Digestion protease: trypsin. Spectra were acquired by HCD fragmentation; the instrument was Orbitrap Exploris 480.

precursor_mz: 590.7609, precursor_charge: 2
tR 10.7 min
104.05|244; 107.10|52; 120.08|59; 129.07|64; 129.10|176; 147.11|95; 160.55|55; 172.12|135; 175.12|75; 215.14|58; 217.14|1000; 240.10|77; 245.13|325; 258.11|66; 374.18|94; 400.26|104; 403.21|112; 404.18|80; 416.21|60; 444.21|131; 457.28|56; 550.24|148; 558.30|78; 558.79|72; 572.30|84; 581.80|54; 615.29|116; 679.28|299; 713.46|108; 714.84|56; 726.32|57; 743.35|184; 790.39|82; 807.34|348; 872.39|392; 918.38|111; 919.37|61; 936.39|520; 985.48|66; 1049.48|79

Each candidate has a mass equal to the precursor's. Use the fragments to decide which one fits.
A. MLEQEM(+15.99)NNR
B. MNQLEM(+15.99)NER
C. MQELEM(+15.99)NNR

Option: A; peptide: MLEQEM(+15.99)NNR. Matched b and y ions per candidate: 10 for A, 3 for B and 5 for C.

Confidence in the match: confident
Peak labels:
104.05  imm. M
175.12  y1
217.14  a2
240.10  EQ-H2O internal
245.13  b2
258.11  EQ internal
374.18  b3
403.21  y3
404.18  y6²⁺
550.24  y4
615.29  y5-CH4SO
679.28  y5
743.35  y6-CH4SO
807.34  y6
872.39  y7-CH4SO
918.38  y7-H2O
919.37  y7-NH3
936.39  y7
985.48  y8-CH4SO
1049.48  y8